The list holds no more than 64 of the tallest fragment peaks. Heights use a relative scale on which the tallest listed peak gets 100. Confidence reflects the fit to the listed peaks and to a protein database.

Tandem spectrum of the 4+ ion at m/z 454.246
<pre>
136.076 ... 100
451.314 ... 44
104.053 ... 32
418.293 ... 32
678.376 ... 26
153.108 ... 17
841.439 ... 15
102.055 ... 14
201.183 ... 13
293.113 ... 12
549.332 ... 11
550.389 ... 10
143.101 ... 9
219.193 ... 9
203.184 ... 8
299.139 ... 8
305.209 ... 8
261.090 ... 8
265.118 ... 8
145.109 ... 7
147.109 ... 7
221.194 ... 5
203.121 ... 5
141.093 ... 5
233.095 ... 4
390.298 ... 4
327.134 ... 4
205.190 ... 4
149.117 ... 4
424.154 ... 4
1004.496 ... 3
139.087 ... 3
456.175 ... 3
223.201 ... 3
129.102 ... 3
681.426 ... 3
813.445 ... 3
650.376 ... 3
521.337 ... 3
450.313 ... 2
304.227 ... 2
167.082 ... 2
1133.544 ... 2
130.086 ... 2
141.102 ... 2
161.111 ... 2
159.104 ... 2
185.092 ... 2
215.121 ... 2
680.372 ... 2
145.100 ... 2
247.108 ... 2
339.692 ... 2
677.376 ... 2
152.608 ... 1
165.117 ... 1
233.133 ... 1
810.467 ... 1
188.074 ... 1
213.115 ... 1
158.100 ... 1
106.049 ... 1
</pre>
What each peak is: {"immonium E": 102.055, "immonium M": 104.053, "immonium Y": 136.076, "internal-ME-CO": 233.095, "internal-ME": 261.090, "internal-EY-CO": 265.118, "internal-EY": 293.113, "internal-YY-CO": 299.139, "cleaved tag": 305.209, "internal-YY": 327.134, "a1": 390.298, "b1": 418.293, "internal-MEY": 424.154, "y1": 451.314, "internal-EYY": 456.175, "a2": 521.337, "b2": 549.332, "y2": 550.389, "a3": 650.376, "b3": 678.376, "y3": 681.426, "y4": 810.467, "a4": 813.445, "b4": 841.439, "b5": 1004.496, "b6": 1133.544}
First choice: (+304.21)-LMEYYEMVK(+304.21) 99%
Modified residues: an iTRAQ 8-plex tag on the N-terminus and an iTRAQ 8-plex tag on K9; Formula: C69[13C]14H132N16[15N]2O22S2; Calculated monoisotopic mass: 1812.9615 Da; Bonds covered: 8 of 8; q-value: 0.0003; Source protein: Glutathione S-transferase (A7XZW3); Organism: Ctenopharyngodon idella; Neutral mass: 1812.955 Da

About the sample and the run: The digest was prepared with trypsin. Which instrument? Q Exactive.